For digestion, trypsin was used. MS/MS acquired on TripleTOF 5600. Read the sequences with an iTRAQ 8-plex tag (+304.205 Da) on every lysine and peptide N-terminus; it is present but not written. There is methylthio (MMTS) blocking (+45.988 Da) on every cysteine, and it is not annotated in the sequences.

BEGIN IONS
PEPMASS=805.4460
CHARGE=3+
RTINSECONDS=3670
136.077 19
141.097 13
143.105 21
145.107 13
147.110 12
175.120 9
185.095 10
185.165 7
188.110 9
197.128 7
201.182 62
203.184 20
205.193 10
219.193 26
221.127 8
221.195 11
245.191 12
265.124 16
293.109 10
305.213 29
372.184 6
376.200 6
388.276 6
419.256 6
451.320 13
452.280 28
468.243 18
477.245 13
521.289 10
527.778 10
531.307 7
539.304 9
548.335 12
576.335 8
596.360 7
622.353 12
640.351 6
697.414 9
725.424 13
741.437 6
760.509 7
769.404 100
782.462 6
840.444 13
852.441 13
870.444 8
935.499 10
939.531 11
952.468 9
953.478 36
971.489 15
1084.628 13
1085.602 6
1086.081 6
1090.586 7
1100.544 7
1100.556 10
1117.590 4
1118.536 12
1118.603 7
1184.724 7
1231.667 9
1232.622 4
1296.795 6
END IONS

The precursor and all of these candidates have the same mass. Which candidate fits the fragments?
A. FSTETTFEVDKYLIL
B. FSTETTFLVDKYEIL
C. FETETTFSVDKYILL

FSTETTFLVDKYEIL, listed as B. Matched b and y ions: 8 for A, 11 for B and 2 for C.

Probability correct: 0.99
Matched peaks: y2 (245.191), y6 (1084.628), y8 (1296.795), b1 (452.280), b2 (539.304), b3 (640.351), b4 (769.404), b5 (870.444), b6 (971.489), b8 (1231.667), b11++ (939.531), b3-H2O (622.353), b5-H2O (852.441), b6-H2O (953.478), b7-H2O (1100.556), int. DKYE (840.444), Imm-Y (136.077), intact tag (305.213)